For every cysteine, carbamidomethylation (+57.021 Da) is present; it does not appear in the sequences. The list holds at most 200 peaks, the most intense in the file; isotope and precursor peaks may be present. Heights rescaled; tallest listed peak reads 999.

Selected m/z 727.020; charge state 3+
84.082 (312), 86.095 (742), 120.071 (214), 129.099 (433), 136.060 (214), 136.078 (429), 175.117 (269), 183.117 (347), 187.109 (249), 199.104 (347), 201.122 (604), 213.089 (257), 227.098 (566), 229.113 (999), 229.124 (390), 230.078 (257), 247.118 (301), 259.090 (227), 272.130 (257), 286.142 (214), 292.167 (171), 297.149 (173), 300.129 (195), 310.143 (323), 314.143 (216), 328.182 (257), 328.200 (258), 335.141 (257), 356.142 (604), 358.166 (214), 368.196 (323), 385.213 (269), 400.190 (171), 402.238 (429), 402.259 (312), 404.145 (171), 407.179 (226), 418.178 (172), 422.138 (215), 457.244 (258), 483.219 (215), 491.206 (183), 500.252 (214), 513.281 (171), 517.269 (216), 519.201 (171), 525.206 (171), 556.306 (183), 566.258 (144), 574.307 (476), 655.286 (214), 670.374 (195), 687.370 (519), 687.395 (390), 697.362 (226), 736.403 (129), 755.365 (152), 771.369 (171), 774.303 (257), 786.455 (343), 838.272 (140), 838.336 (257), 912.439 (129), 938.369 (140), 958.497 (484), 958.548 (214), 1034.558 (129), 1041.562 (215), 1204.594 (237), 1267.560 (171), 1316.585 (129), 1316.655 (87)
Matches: {"VEVEVPEEYM[Oxidation]GDVIGDLNR": "99%"}
Backbone bonds with an ion: 11 of 18 | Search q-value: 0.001 | Observed mass: 2178.038 Da | Order not shown by the fragments: V1-E2, P6-M10, G11-D12, L17-N18
Peak annotations: 86.095 is imm L/I, 136.078 is imm Y, 175.117 is y1, 201.122 is a2, 229.113 is b2, 272.130 is y2-NH3, 286.142 is internal-IGD, 328.182 is b3, 356.142 is internal-PEE, 385.213 is y3-NH3, 402.238 is y3, 457.244 is b4, 500.252 is y4-NH3, 517.269 is y4, 519.201 is internal-PEEY, 556.306 is b5, 574.307 is y5, 670.374 is y6-NH3, 687.370 is y6, 786.455 is y7, 958.497 is y9, 1204.594 is y11-CH4SO

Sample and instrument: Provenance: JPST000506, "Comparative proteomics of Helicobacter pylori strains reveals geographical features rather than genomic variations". Sample details: organism: Helicobacter pylori. Enzyme used for proteolysis: trypsin.